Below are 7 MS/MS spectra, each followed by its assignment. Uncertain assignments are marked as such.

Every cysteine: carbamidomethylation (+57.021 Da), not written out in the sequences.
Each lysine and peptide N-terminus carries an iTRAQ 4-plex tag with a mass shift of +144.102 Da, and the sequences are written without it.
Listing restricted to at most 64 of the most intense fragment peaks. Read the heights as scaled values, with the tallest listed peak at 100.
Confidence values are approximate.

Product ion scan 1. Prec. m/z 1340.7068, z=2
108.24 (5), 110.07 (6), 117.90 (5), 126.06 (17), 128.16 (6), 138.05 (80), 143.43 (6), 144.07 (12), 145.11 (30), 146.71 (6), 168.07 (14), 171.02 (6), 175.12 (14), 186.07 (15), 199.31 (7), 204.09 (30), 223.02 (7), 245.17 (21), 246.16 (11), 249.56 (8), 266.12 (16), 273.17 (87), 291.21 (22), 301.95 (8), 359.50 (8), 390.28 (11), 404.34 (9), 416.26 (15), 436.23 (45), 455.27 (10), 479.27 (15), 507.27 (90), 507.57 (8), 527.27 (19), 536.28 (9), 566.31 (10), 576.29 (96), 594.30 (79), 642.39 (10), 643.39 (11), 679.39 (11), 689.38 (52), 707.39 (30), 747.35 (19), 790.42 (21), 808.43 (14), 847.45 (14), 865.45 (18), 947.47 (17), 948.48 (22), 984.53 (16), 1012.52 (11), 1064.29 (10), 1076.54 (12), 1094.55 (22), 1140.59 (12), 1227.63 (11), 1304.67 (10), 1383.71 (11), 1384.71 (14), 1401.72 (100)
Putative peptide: QYASLTGTQALPPLFSLGYHQSR at M+1
Match confidence: 0.98
Intensity explained: 70%
Bonds covered: 14 of 22
Organism: Mus musculus
Assigned peaks:
108.24 5 unassigned
110.07 6 immonium H
117.90 5 unassigned
126.06 17 unassigned
128.16 6 unassigned
138.05 80 unassigned
143.43 6 unassigned
144.07 12 unassigned
145.11 30 cleaved tag
146.71 6 unassigned
168.07 14 unassigned
171.02 6 unassigned
175.12 14 y1
186.07 15 unassigned
199.31 7 unassigned
204.09 30 unassigned
223.02 7 unassigned
245.17 21 a1
246.16 11 unassigned
249.56 8 unassigned
266.12 16 internal HQ
273.17 87 b1
291.21 22 unassigned
301.95 8 unassigned
359.50 8 unassigned
390.28 11 unassigned
404.34 9 unassigned
416.26 15 unassigned
436.23 45 b2
455.27 10 internal PPLF
479.27 15 a3
507.27 90 b3
507.57 8 unassigned
527.27 19 y4
536.28 9 unassigned
566.31 10 a4
576.29 96 b4-H2O
594.30 79 b4
642.39 10 unassigned
643.39 11 unassigned
679.39 11 a5
689.38 52 b5-H2O
707.39 30 b5
747.35 19 y6
790.42 21 b6-H2O
808.43 14 b6
847.45 14 b7-H2O
865.45 18 b7
947.47 17 y8
948.48 22 b8-H2O
984.53 16 unassigned
1012.52 11 unassigned
1064.29 10 unassigned
1076.54 12 b9-H2O
1094.55 22 b9
1140.59 12 unassigned
1227.63 11 unassigned
1304.67 10 y11
1383.71 11 y12-H2O
1384.71 14 y12-NH3
1401.72 100 y12

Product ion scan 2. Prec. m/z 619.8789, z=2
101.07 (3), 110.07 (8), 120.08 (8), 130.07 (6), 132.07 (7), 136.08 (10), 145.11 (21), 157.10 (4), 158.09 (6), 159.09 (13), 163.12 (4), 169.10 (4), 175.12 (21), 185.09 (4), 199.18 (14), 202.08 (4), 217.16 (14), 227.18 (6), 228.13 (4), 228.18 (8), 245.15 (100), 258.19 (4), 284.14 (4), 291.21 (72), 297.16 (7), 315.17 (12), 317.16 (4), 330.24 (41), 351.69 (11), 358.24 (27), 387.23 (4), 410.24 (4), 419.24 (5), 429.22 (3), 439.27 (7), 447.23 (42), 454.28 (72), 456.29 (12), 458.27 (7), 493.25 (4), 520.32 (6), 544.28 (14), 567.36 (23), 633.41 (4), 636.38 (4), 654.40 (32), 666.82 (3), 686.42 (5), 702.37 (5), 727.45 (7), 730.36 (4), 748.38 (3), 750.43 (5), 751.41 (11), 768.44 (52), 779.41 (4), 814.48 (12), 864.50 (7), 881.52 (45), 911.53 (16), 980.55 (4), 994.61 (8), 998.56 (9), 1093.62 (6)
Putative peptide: LEAFLTQK at M+1
Match confidence: 0.65
Alternative assignments: another sequence or form (0.35)
Assigned peaks:
101.07 3 immonium Q
110.07 8 unassigned
120.08 8 immonium F
130.07 6 unassigned
132.07 7 unassigned
136.08 10 unassigned
145.11 21 cleaved tag
157.10 4 unassigned
158.09 6 unassigned
159.09 13 unassigned
163.12 4 unassigned
169.10 4 unassigned
175.12 21 unassigned
185.09 4 unassigned
199.18 14 unassigned
202.08 4 unassigned
217.16 14 unassigned
227.18 6 unassigned
228.13 4 unassigned
228.18 8 unassigned
245.15 100 unassigned
258.19 4 b1
284.14 4 unassigned
291.21 72 y1
297.16 7 unassigned
315.17 12 unassigned
317.16 4 unassigned
330.24 41 unassigned
351.69 11 unassigned
358.24 27 unassigned
387.23 4 b2
410.24 4 unassigned
419.24 5 unassigned
429.22 3 unassigned
439.27 7 unassigned
447.23 42 unassigned
454.28 72 unassigned
456.29 12 unassigned
458.27 7 b3
493.25 4 unassigned
520.32 6 y3
544.28 14 unassigned
567.36 23 unassigned
633.41 4 y4
636.38 4 unassigned
654.40 32 unassigned
666.82 3 unassigned
686.42 5 unassigned
702.37 5 unassigned
727.45 7 unassigned
730.36 4 unassigned
748.38 3 unassigned
750.43 5 unassigned
751.41 11 unassigned
768.44 52 unassigned
779.41 4 unassigned
814.48 12 unassigned
864.50 7 unassigned
881.52 45 unassigned
911.53 16 unassigned
980.55 4 y7
994.61 8 unassigned
998.56 9 unassigned
1093.62 6 unassigned

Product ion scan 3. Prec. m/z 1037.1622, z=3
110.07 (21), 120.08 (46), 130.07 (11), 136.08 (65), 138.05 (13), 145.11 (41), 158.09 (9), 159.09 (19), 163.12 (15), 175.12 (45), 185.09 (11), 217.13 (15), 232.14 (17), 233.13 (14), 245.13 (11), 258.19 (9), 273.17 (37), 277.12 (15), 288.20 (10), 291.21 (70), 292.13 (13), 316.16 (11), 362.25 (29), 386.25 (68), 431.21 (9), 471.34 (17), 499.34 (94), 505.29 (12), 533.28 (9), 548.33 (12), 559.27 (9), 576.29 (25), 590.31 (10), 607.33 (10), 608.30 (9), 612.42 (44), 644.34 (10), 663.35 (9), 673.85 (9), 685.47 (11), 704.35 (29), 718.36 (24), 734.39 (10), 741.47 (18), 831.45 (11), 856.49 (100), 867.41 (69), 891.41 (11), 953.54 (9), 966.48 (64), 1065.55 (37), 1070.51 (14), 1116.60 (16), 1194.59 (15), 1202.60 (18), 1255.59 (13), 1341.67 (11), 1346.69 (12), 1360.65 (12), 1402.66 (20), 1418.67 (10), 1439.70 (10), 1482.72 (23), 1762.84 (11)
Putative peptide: QLIIEDPYYGNDSDFEVVYQQCLR at M+1
Match confidence: 0.95
Intensity explained: 63%
Bonds covered: 17 of 23
Organism: Mus musculus
Assigned peaks:
110.07 21 unassigned
120.08 46 immonium F
130.07 11 unassigned
136.08 65 immonium Y
138.05 13 unassigned
145.11 41 cleaved tag
158.09 9 y1-NH3
159.09 19 unassigned
163.12 15 unassigned
175.12 45 y1
185.09 11 unassigned
217.13 15 unassigned
232.14 17 unassigned
233.13 14 unassigned
245.13 11 unassigned
258.19 9 unassigned
273.17 37 b1
277.12 15 internal FE
288.20 10 y2
291.21 70 unassigned
292.13 13 internal YQ
316.16 11 unassigned
362.25 29 unassigned
386.25 68 b2
431.21 9 y3-NH3
471.34 17 a3
499.34 94 b3
505.29 12 unassigned
533.28 9 y8++
548.33 12 unassigned
559.27 9 y4-NH3
576.29 25 y4
590.31 10 unassigned
607.33 10 unassigned
608.30 9 unassigned
612.42 44 b4
644.34 10 unassigned
663.35 9 unassigned
673.85 9 unassigned
685.47 11 unassigned
704.35 29 y5
718.36 24 unassigned
734.39 10 unassigned
741.47 18 b5
831.45 11 unassigned
856.49 100 b6
867.41 69 y6
891.41 11 unassigned
953.54 9 b7
966.48 64 y7
1065.55 37 y8
1070.51 14 unassigned
1116.60 16 b8
1194.59 15 y9
1202.60 18 unassigned
1255.59 13 unassigned
1341.67 11 y10
1346.69 12 unassigned
1360.65 12 unassigned
1402.66 20 unassigned
1418.67 10 y23++
1439.70 10 unassigned
1482.72 23 unassigned
1762.84 11 unassigned

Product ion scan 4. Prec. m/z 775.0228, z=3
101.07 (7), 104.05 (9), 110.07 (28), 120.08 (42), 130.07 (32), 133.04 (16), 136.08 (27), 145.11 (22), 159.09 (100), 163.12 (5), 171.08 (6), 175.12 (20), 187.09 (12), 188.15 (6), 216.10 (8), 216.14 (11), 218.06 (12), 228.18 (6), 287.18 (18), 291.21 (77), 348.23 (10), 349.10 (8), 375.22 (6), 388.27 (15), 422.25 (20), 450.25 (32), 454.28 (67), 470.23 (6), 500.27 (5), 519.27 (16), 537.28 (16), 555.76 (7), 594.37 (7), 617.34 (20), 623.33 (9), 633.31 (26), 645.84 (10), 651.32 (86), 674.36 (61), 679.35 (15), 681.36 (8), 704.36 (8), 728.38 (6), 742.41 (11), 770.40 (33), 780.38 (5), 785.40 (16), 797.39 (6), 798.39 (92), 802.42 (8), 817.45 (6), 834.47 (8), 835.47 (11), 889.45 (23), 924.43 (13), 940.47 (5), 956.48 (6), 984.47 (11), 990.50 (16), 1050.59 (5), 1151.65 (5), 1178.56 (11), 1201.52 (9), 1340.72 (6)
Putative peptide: AAYSNFWCGMTSQGYYK at M+1
Match confidence: 0.99
Intensity explained: 77%
Bonds covered: 16 of 16
Organism: Mus musculus
Assigned peaks:
101.07 7 immonium Q
104.05 9 immonium M
110.07 28 unassigned
120.08 42 immonium F
130.07 32 unassigned
133.04 16 immonium C(cam)
136.08 27 immonium Y
145.11 22 cleaved tag
159.09 100 immonium W
163.12 5 unassigned
171.08 6 unassigned
175.12 20 unassigned
187.09 12 unassigned
188.15 6 a1
216.10 8 internal SQ
216.14 11 b1
218.06 12 internal CG
228.18 6 unassigned
287.18 18 b2
291.21 77 y1
348.23 10 unassigned
349.10 8 internal CGM
375.22 6 unassigned
388.27 15 unassigned
422.25 20 a3
450.25 32 b3
454.28 67 y2
470.23 6 unassigned
500.27 5 unassigned
519.27 16 b4-H2O
537.28 16 b4
555.76 7 unassigned
594.37 7 unassigned
617.34 20 y3
623.33 9 a5
633.31 26 b5-H2O
645.84 10 unassigned
651.32 86 b5
674.36 61 y4
679.35 15 unassigned
681.36 8 unassigned
704.36 8 unassigned
728.38 6 unassigned
742.41 11 unassigned
770.40 33 a6
780.38 5 b6-H2O
785.40 16 y5-NH3
797.39 6 unassigned
798.39 92 b6
802.42 8 y5
817.45 6 unassigned
834.47 8 unassigned
835.47 11 unassigned
889.45 23 y6
924.43 13 unassigned
940.47 5 unassigned
956.48 6 a7
984.47 11 b7
990.50 16 y7
1050.59 5 unassigned
1151.65 5 unassigned
1178.56 11 y9
1201.52 9 b9
1340.72 6 unassigned

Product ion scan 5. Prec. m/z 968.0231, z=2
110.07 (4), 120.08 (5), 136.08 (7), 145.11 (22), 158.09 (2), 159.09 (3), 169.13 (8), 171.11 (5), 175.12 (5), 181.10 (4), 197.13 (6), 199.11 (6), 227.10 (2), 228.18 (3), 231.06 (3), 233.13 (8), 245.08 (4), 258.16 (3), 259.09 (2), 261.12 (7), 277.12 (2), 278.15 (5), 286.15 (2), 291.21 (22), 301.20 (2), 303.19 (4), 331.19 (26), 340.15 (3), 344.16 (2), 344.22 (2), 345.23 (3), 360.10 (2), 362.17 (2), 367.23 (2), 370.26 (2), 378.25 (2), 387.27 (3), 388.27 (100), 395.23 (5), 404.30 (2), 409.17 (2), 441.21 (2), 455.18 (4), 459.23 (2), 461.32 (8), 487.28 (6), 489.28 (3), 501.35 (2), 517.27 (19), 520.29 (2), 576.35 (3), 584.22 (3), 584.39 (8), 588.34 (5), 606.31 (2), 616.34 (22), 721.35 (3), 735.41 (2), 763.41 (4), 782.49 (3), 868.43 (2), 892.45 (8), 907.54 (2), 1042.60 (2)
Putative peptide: WWVFEPYPTPVPK at M+1
Match confidence: 0.99
Intensity explained: 79%
Bonds covered: 9 of 12
Organism: Mus musculus
Assigned peaks:
110.07 4 unassigned
120.08 5 immonium F
136.08 7 immonium Y
145.11 22 cleaved tag
158.09 2 unassigned
159.09 3 immonium W
169.13 8 internal PV-CO
171.11 5 internal PT-CO
175.12 5 unassigned
181.10 4 internal PT-H2O
197.13 6 internal PV
199.11 6 internal PT
227.10 2 internal EP
228.18 3 unassigned
231.06 3 unassigned
233.13 8 internal PY-CO
245.08 4 unassigned
258.16 3 internal WV-CO
259.09 2 unassigned
261.12 7 internal PY
277.12 2 internal FE
278.15 5 unassigned
286.15 2 internal WV
291.21 22 y1
301.20 2 unassigned
303.19 4 a1
331.19 26 b1
340.15 3 unassigned
344.16 2 internal YPT-H2O
344.22 2 unassigned
345.23 3 unassigned
360.10 2 unassigned
362.17 2 internal YPT
367.23 2 unassigned
370.26 2 y2-H2O
378.25 2 unassigned
387.27 3 unassigned
388.27 100 y2
395.23 5 internal PTPV
404.30 2 unassigned
409.17 2 unassigned
441.21 2 unassigned
455.18 4 unassigned
459.23 2 internal PYPT
461.32 8 unassigned
487.28 6 unassigned
489.28 3 a2
501.35 2 unassigned
517.27 19 b2
520.29 2 unassigned
576.35 3 unassigned
584.22 3 unassigned
584.39 8 y4
588.34 5 a3
606.31 2 unassigned
616.34 22 b3
721.35 3 unassigned
735.41 2 a4
763.41 4 b4
782.49 3 y6
868.43 2 unassigned
892.45 8 b5
907.54 2 unassigned
1042.60 2 y8

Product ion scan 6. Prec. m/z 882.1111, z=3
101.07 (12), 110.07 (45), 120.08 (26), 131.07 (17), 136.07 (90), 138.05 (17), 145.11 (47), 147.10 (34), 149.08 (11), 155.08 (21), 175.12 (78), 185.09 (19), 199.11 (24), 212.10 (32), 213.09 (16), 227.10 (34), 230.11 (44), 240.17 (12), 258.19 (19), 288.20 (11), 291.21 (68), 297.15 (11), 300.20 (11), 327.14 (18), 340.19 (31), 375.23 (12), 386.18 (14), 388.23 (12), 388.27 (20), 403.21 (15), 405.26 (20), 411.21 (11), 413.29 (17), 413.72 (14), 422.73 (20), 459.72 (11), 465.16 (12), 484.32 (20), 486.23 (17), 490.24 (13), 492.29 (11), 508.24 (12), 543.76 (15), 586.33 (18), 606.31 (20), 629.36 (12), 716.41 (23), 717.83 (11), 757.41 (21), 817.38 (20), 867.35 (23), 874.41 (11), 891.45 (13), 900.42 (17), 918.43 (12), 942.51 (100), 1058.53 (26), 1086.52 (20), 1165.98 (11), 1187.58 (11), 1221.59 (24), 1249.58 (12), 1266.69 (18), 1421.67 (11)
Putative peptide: EREEETPAYQGPGIPELLSPMR at M+1
Match confidence: 0.99
Intensity explained: 45%
Bonds covered: 12 of 21
Organism: Mus musculus
Assigned peaks:
101.07 12 immonium Q
110.07 45 unassigned
120.08 26 unassigned
131.07 17 unassigned
136.07 90 immonium Y
138.05 17 unassigned
145.11 47 cleaved tag
147.10 34 unassigned
149.08 11 unassigned
155.08 21 unassigned
175.12 78 y1
185.09 19 unassigned
199.11 24 unassigned
212.10 32 internal GPG
213.09 16 unassigned
227.10 34 unassigned
230.11 44 unassigned
240.17 12 unassigned
258.19 19 unassigned
288.20 11 unassigned
291.21 68 unassigned
297.15 11 unassigned
300.20 11 unassigned
327.14 18 unassigned
340.19 31 internal IPE
375.23 12 unassigned
386.18 14 y3-NH3
388.23 12 unassigned
388.27 20 unassigned
403.21 15 y3
405.26 20 unassigned
411.21 11 unassigned
413.29 17 unassigned
413.72 14 unassigned
422.73 20 unassigned
459.72 11 b6++
465.16 12 unassigned
484.32 20 unassigned
486.23 17 unassigned
490.24 13 y4
492.29 11 unassigned
508.24 12 b7++
543.76 15 b8++
586.33 18 unassigned
606.31 20 unassigned
629.36 12 unassigned
716.41 23 y6
717.83 11 b11++
757.41 21 unassigned
817.38 20 b5
867.35 23 unassigned
874.41 11 unassigned
891.45 13 unassigned
900.42 17 b6-H2O
918.43 12 b6
942.51 100 y8
1058.53 26 a8
1086.52 20 b8
1165.98 11 unassigned
1187.58 11 unassigned
1221.59 24 a9
1249.58 12 b9
1266.69 18 y12
1421.67 11 unassigned

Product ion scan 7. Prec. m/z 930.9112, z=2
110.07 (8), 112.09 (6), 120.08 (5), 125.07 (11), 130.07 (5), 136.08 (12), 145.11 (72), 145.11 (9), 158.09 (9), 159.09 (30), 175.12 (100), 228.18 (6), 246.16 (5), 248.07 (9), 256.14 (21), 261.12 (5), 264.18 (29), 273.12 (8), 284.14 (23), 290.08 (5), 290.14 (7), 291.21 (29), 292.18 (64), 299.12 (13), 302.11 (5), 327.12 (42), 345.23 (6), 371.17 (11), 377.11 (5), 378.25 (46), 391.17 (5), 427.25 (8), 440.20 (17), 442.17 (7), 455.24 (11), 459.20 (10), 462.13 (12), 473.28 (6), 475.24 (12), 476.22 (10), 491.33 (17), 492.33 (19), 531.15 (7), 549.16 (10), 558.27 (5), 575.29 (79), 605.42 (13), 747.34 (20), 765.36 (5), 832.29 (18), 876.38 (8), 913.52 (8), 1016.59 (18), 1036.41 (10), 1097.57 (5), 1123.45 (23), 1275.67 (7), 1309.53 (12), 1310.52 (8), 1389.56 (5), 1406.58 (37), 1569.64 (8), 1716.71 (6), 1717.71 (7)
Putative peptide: FYPWSCEGDVWDR
Match confidence: 0.99
Intensity explained: 65%
Bonds covered: 11 of 12
Organism: Mus musculus
Assigned peaks:
110.07 8 unassigned
112.09 6 immonium R-NH3
120.08 5 immonium F
125.07 11 unassigned
130.07 5 unassigned
136.08 12 immonium Y
145.11 72 cleaved tag
145.11 9 unassigned
158.09 9 y1-NH3
159.09 30 immonium W
175.12 100 y1
228.18 6 unassigned
246.16 5 unassigned
248.07 9 internal SC
256.14 21 internal PW-CO
261.12 5 internal YP
264.18 29 a1
273.12 8 y2-NH3
284.14 23 internal PW
290.08 5 internal CE
290.14 7 y2
291.21 29 unassigned
292.18 64 b1
299.12 13 unassigned
302.11 5 internal WD
327.12 42 unassigned
345.23 6 unassigned
371.17 11 internal PWS
377.11 5 internal SCE
378.25 46 unassigned
391.17 5 unassigned
427.25 8 a2
440.20 17 unassigned
442.17 7 unassigned
455.24 11 b2
459.20 10 y3-NH3
462.13 12 internal CEGD
473.28 6 unassigned
475.24 12 unassigned
476.22 10 y3
491.33 17 unassigned
492.33 19 unassigned
531.15 7 unassigned
549.16 10 unassigned
558.27 5 y4-NH3
575.29 79 y4
605.42 13 unassigned
747.34 20 y6
765.36 5 unassigned
832.29 18 unassigned
876.38 8 y7
913.52 8 unassigned
1016.59 18 unassigned
1036.41 10 y8
1097.57 5 unassigned
1123.45 23 y9
1275.67 7 unassigned
1309.53 12 y10
1310.52 8 unassigned
1389.56 5 y11-NH3
1406.58 37 y11
1569.64 8 y12
1716.71 6 unassigned
1717.71 7 unassigned

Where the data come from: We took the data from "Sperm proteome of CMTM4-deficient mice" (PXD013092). Material from Mus musculus was analysed. The sample: material: sperm; itraq mix: Cmtm4 knockout and wild type. Peptides were generated by digestion with trypsin. Acquisition instrument: Q Exactive.